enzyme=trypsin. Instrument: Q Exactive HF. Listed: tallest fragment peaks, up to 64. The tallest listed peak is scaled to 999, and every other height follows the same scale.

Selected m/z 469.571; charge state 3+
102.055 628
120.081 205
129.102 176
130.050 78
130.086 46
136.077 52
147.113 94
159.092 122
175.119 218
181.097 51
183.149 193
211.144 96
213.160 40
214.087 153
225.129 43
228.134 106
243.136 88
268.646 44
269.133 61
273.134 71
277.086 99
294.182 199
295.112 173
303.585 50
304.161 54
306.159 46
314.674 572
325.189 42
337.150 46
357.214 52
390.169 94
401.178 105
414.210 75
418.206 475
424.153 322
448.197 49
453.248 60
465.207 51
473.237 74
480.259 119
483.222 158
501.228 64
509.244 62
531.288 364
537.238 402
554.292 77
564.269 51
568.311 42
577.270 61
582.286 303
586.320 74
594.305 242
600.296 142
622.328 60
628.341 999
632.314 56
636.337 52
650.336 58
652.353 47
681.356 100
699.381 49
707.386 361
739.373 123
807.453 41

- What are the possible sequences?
  FM(+15.99)ELLEPLNER
Chance of being right: 0.99
Competing matches: none close

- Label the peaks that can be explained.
  175.119 (y1), 304.161 (y2), 418.206 (y3), 531.288 (y4), 628.341 (y5), 314.674 (y5++), 295.112 (b2), 424.153 (b3), 537.238 (b4), 401.178 (y3-NH3), 306.159 (y5-NH3++), 739.373 (y6-H2O), 473.237 (b4-CH4SO), 586.320 (b5-CH4SO), 632.314 (b5-H2O), 509.244 (a4), 183.149 (int PL-CO), 211.144 (int PL), 228.134 (int LN), 243.136 (int EL), 277.086 (int M(+15.99)E), 325.189 (int PLN), 390.169 (int M(+15.99)EL), 102.055 (imm E), 120.081 (imm F)
Apparently also in the isolation window: ENKEVVLNWFK, charge 3, m/z 469.25; its peaks: 147.113 (y1), 294.182 (y2), 480.259 (y3), 501.228 (b4), 594.305 (y4), 600.296 (b5), 707.386 (y5)